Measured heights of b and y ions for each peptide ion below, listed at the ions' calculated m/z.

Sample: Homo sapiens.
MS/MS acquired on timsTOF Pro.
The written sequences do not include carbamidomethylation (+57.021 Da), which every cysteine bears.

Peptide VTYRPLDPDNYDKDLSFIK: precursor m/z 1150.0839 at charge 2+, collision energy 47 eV
494.297 : 100 (y4)
845.452 : 67 (b7)
850.503 : 31 (y7)
1449.664 : 77 (b12)
1454.716 : 40 (y12)
1577.759 : 34 (b13)

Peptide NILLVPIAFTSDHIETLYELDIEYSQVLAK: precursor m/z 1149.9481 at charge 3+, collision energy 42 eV
341.218 : 54 (b3)
430.302 : 73 (y4)
454.302 : 70 (b4)
553.371 : 43 (b5)
650.424 : 8 (b6)
763.508 : 68 (b7)
1085.575 : 100 (b19^2+)
1165.610 : 46 (y10)
1448.237 : 98 (y25^2+)

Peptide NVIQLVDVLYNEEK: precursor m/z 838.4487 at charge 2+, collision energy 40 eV
327.203 : 69 (b3)
455.261 : 100 (b4)
519.241 : 80 (y4)
568.345 : 63 (b5)
667.414 : 40 (b6)
682.304 : 38 (y5)
795.388 : 31 (y6)
881.509 : 46 (b8)
1009.484 : 49 (y8)
1108.552 : 76 (y9)
1221.636 : 36 (y10)

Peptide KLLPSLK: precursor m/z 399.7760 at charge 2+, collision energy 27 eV
260.197 : 66 (y2)
347.229 : 44 (y3)
355.270 : 55 (b3)
444.282 : 100 (y4)
539.355 : 64 (b5)
557.366 : 56 (y5)
670.450 : 25 (y6)

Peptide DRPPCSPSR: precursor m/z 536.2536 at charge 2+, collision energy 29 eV
446.236 : 76 (y4)
703.319 : 100 (y6)
713.304 : 60 (b6)
800.372 : 88 (y7)
897.388 : 76 (b8)

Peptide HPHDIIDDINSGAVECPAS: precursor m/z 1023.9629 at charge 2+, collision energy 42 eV
235.119 : 100 (b2)
274.140 : 93 (y3)
434.170 : 77 (y4)
563.213 : 56 (y5)
600.289 : 51 (b5)
662.281 : 39 (y6)
713.373 : 47 (b6)
733.319 : 30 (y7)
790.340 : 30 (y8)
828.400 : 46 (b7)
877.372 : 31 (y9)
943.427 : 29 (b8)
991.415 : 46 (y10)
1056.511 : 64 (b9)
1104.499 : 55 (y11)
1170.554 : 46 (b10)
1257.586 : 32 (b11)
1314.607 : 5 (b12)
1385.644 : 31 (b13)

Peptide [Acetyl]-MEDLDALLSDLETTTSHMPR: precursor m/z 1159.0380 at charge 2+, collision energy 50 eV
272.172 : 100 (y2)
403.212 : 84 (y3)
418.128 : 75 (b3)
531.212 : 83 (b4)
540.271 : 69 (y4)
627.303 : 60 (y5)
646.239 : 79 (b5)
717.276 : 79 (b6)
728.351 : 65 (y6)
829.398 : 57 (y7)
830.360 : 56 (b7)
930.446 : 65 (y8)
943.444 : 73 (b8)
1059.489 : 56 (y9)
1172.573 : 35 (y10)
1258.587 : 40 (b11)
1287.600 : 50 (y11)
1374.632 : 42 (y12)
1487.716 : 16 (y13)

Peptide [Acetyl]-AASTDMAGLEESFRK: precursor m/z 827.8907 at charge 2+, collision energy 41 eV
373.172 : 55 (b4)
488.199 : 73 (b5)
537.314 : 100 (y4)
619.239 : 11 (b6)
666.357 : 32 (y5)
690.276 : 36 (b7)
747.298 : 34 (b8)
795.400 : 49 (y6)
908.484 : 34 (y7)
965.505 : 87 (y8)
1036.542 : 72 (y9)
1167.583 : 31 (y10)
1282.610 : 49 (y11)
1352.568 : 49 (b13)
1470.689 : 34 (y13)

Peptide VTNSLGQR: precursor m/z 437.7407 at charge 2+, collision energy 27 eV
303.178 : 20 (y2)
360.199 : 65 (y3)
473.283 : 52 (y4)
560.315 : 57 (y5)
674.358 : 100 (y6)
775.406 : 45 (y7)

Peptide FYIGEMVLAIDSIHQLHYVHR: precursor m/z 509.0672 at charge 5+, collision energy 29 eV
411.246 : 23 (y3)
545.289 : 79 (y8^2+)
574.310 : 58 (y4)
610.287 : 78 (b5)
645.347 : 49 (y10^2+)
702.860 : 62 (y11^2+)
711.369 : 100 (y5)
741.328 : 39 (b6)
759.402 : 45 (y12^2+)
824.453 : 60 (y6)
952.511 : 31 (y7)
1089.570 : 17 (y8)

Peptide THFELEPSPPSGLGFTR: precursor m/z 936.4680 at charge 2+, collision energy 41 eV
386.182 : 43 (b3)
480.257 : 54 (y4)
515.225 : 38 (b4)
628.309 : 51 (b5)
650.362 : 42 (y6)
757.352 : 100 (b6)
931.500 : 47 (y9)
941.436 : 44 (b8)
1115.584 : 51 (y11)
1244.627 : 62 (y12)
1357.711 : 62 (y13)

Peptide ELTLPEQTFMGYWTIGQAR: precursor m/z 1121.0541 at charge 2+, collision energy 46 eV
344.182 : 64 (b3)
544.320 : 46 (y5)
645.368 : 64 (y6)
811.420 : 71 (b7)
831.447 : 36 (y7)
912.467 : 46 (b8)
994.510 : 100 (y8)
1051.532 : 31 (y9)
1059.536 : 92 (b9)
1190.576 : 19 (b10)
1430.688 : 35 (y12)

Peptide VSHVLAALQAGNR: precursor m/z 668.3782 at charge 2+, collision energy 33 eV
324.167 : 100 (b3)
346.183 : 54 (y3)
417.220 : 47 (y4)
423.235 : 71 (b4)
536.319 : 30 (b5)
545.279 : 43 (y5)
607.356 : 28 (b6)
658.363 : 68 (y6)
678.393 : 45 (b7)
729.400 : 55 (y7)
791.477 : 27 (b8)
800.437 : 48 (y8)
913.521 : 86 (y9)
919.536 : 35 (b9)
1012.590 : 45 (y10)

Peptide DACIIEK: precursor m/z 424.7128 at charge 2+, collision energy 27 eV
276.155 : 63 (y2)
347.102 : 100 (b3)
389.239 : 58 (y3)
502.324 : 44 (y4)
662.354 : 77 (y5)